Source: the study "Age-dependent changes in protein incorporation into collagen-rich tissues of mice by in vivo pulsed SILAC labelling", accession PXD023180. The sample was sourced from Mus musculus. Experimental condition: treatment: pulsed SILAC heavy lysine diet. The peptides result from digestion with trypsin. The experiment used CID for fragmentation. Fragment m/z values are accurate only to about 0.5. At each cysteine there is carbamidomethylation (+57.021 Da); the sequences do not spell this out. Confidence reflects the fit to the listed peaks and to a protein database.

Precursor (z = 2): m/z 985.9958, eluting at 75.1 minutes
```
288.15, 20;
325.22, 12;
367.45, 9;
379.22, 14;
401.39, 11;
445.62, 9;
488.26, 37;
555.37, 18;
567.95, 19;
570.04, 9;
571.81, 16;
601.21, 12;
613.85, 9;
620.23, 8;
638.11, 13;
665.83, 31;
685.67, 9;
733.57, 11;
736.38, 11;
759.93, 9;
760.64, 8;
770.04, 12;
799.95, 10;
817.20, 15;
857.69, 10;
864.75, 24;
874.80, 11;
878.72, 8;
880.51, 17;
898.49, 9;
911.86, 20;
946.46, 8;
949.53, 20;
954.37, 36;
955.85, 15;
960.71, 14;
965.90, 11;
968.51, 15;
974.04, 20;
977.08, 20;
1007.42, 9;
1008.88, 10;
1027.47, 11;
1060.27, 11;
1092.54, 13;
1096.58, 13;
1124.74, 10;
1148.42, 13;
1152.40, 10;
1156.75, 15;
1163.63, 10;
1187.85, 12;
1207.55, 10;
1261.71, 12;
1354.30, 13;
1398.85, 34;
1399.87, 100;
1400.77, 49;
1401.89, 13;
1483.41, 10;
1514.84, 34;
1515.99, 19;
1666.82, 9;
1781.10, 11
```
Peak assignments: y(2) +LR = 288.15; y(3) +I = 401.39; y(4) +S = 488.26; y(5) +I = 601.21; y(11) = 1399.87; y(12) +D = 1514.84; b(9) = 1092.54; b(10) +N(deam) = 1207.55; b(5)-NH3 = 555.37; b(8)-NH3 = 946.46; b(14)-NH3 = 1666.82; parent-H2O 2+ = 977.08; y(11) isotope = 1400.77; y(12) isotope = 1515.99
Proposed sequence: TQNLDPFFEN(deam)YISILR (prob. 60%) / TQN(deam)LDPFFENYISILR (prob. 10%) / TQ(deam)NLDPFFENYISILR (prob. 10%)
Positional isomers that this scan does not fully resolve.